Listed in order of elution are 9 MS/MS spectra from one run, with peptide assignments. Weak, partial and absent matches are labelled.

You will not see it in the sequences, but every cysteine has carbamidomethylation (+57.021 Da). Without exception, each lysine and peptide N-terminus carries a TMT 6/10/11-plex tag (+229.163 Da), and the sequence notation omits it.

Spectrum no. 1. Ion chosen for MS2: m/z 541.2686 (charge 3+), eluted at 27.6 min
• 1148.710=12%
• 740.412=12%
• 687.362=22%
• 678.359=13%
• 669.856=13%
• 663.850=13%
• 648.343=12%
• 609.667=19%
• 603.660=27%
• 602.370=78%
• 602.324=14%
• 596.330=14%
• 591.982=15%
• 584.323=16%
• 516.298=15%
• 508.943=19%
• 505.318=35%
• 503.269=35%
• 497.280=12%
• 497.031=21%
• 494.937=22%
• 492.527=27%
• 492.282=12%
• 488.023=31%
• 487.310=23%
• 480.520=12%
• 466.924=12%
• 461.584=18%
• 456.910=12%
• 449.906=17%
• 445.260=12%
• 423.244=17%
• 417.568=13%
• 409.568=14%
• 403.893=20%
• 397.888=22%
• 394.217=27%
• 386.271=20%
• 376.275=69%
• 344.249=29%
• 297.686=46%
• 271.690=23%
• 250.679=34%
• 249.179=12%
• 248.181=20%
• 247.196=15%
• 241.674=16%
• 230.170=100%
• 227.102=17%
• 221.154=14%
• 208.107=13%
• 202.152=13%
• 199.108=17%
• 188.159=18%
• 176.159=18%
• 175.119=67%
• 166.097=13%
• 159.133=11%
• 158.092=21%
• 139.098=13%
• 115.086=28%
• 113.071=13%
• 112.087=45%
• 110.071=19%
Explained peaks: no assignments
Peptide matches: unknown

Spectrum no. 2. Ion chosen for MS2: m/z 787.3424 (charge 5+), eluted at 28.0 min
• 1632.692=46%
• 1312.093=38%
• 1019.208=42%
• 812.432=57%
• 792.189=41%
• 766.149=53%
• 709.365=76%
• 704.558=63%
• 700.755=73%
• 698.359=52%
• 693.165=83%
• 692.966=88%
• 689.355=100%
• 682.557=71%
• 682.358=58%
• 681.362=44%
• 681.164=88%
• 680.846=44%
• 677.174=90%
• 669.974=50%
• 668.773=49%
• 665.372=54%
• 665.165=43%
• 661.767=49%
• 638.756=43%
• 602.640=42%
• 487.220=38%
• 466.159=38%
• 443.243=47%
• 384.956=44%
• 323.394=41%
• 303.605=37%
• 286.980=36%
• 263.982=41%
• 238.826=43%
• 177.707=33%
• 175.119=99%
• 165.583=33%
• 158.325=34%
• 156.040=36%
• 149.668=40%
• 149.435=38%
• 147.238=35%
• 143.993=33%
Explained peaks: no assignments
Peptide matches: none found

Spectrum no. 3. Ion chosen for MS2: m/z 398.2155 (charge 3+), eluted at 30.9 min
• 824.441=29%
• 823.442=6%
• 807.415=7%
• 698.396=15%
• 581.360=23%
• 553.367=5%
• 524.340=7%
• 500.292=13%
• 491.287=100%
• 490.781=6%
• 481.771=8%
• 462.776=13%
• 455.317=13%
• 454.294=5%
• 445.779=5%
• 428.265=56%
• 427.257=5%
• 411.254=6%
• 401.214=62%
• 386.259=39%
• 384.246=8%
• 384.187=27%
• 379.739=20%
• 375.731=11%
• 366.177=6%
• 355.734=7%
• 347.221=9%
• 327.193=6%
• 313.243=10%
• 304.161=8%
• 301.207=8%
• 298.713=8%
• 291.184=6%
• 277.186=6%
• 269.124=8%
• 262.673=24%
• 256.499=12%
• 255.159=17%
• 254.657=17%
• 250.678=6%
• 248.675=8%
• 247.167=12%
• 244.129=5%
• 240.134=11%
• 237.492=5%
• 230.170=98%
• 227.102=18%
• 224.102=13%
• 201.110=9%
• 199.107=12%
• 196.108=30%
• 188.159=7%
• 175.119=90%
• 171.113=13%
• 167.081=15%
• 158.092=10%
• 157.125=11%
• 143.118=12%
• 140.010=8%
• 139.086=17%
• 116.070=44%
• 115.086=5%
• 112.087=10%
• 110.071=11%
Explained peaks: no assignments
Peptide matches: no reliable match

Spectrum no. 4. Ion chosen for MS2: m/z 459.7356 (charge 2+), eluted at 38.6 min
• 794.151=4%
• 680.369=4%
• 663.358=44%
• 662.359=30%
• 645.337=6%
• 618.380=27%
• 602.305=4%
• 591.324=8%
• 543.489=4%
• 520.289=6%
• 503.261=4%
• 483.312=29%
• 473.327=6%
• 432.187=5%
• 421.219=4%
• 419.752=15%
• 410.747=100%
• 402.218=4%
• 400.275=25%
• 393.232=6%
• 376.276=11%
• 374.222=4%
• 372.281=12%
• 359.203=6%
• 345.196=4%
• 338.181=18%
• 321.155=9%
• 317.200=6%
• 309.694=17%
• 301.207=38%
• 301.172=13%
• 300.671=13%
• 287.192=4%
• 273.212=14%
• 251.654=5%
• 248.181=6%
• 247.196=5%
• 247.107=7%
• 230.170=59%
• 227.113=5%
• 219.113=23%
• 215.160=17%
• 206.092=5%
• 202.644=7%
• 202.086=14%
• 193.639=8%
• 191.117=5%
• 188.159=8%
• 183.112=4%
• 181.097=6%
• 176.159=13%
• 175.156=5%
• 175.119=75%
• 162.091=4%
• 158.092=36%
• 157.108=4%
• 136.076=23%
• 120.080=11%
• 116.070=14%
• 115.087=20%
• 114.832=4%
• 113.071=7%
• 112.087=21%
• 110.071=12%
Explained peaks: no assignments
Peptide matches: no peptide assigned

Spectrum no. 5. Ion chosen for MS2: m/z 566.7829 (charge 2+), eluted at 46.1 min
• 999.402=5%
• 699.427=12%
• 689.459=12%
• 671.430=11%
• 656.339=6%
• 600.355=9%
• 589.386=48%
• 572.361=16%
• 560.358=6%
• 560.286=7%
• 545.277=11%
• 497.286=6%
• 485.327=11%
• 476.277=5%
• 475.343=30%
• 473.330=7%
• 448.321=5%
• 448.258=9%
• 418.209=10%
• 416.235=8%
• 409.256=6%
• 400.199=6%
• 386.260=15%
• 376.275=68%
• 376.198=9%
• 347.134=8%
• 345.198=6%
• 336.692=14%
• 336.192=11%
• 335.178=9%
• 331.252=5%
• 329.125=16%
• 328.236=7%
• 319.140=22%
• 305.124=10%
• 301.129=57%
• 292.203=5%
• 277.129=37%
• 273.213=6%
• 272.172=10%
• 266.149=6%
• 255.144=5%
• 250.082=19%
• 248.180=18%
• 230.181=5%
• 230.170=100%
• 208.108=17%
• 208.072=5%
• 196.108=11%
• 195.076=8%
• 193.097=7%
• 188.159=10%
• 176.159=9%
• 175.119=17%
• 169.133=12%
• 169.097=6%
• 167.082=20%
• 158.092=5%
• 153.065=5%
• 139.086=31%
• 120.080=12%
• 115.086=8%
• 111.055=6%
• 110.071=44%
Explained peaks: no assignments
Peptide matches: none found

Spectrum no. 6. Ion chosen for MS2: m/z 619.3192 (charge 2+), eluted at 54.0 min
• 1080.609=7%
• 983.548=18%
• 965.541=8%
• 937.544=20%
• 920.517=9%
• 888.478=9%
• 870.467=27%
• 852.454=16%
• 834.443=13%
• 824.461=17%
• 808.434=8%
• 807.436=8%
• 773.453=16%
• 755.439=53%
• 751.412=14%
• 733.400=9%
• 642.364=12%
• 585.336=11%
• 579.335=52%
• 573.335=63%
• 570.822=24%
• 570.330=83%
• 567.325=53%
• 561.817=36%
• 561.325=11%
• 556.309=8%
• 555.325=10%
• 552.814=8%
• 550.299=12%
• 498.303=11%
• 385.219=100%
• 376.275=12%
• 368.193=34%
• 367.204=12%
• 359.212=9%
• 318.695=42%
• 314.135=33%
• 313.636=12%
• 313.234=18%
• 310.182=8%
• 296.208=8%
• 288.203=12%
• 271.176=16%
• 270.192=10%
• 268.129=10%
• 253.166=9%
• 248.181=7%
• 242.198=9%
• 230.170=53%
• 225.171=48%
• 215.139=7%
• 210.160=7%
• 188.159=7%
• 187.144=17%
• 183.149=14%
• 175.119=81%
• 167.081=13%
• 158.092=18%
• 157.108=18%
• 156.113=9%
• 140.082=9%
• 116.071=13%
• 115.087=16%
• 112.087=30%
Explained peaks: 175.119: y1 +R | 288.203: y2 +I | 359.212: b1 +E | 555.325: b3 +VP | 157.108: y1-H2O | 158.092: y1-NH3 | 270.192: y2-H2O | 271.176: y2-NH3 | 585.336: y5-H3PO4 | 852.454: b6-H3PO4 | 965.541: b7-H3PO4 | 570.330: parent-H3PO4²⁺ | 112.087: immonium R-NH3 | 230.170: tag ion
Peptide matches: {"EVPDIS(+79.97)IR": "25%"}

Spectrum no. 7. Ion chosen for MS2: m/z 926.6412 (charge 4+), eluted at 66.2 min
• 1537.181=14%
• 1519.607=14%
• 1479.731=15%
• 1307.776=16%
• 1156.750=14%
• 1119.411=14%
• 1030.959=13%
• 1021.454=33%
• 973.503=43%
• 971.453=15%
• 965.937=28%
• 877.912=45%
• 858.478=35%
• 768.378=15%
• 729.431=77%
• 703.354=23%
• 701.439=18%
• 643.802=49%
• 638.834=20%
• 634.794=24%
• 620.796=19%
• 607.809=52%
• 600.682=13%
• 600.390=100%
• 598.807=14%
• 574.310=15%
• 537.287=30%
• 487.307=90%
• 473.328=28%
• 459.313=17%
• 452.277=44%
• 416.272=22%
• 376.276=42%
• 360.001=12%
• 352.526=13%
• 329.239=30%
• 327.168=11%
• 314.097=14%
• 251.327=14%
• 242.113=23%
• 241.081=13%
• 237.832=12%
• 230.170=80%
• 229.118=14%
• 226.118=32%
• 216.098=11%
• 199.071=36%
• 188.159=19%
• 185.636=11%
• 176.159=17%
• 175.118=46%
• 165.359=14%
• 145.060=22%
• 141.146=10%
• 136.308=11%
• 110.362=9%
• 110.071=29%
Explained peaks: no assignments
Peptide matches: no peptide assigned

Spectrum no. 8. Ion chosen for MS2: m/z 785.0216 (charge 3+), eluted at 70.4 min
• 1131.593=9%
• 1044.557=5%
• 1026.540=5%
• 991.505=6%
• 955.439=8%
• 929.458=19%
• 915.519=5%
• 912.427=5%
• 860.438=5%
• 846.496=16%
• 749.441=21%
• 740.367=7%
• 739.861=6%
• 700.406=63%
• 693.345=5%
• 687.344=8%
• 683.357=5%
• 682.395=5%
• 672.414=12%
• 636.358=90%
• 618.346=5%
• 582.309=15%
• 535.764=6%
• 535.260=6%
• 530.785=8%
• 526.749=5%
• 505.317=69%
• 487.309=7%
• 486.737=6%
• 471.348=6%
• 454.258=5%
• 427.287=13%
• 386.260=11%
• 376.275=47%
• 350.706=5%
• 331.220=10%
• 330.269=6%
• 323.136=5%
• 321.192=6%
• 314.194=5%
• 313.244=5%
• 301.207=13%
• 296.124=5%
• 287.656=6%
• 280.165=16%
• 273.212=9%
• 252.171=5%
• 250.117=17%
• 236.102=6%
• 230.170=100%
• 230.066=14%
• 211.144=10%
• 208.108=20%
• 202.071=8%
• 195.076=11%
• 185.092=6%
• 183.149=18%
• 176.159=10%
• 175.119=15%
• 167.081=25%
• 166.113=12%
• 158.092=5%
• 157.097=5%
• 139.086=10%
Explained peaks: no assignments
Peptide matches: none found

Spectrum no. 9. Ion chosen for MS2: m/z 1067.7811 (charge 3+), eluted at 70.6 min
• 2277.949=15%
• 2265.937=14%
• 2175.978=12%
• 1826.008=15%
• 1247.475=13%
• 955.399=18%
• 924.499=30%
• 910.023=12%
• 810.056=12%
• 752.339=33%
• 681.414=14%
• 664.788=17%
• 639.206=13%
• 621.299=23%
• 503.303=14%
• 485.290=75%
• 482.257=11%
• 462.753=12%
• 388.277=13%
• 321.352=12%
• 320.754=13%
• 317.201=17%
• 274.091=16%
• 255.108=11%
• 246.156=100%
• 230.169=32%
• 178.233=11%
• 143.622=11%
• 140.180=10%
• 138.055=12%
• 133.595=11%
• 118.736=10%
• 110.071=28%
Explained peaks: 246.156: y2 +AR | 621.299: y5 +PYD | 752.339: y6 +M | 317.201: b1 +S | 664.788: y12-H3PO4²⁺ | 485.290: b3-H3PO4 | 681.414: b5-H3PO4 | 924.499: b7-H3PO4 | 388.277: a2 | 110.071: immonium H | 230.169: tag ion
Peptide matches: {"SVS(+79.97)PVQDLDDDTPPS(+79.97)PAHSDMPYDAR": "45%", "SVS(+79.97)PVQDLDDDTPPSPAHS(+79.97)DMPYDAR": "30%", "SVS(+79.97)PVQDLDDDT(+79.97)PPSPAHSDMPYDAR": "10%"}
Too few site-determining ions to place the modification firmly.
Protein's organism: Homo sapiens

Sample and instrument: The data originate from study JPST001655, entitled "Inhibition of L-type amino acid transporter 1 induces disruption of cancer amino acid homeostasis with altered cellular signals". Sampled organism(s): Homo sapiens. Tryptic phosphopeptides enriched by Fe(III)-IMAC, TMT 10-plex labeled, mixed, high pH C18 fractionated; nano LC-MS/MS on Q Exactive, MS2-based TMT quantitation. Sample details: material: biliary tract cancer cells; strain: KKU-100; time: 30 min; extract: Fe(III)-IMAC phosphopeptide enrichment. Protease for the digest: trypsin. Data acquired on Q Exactive.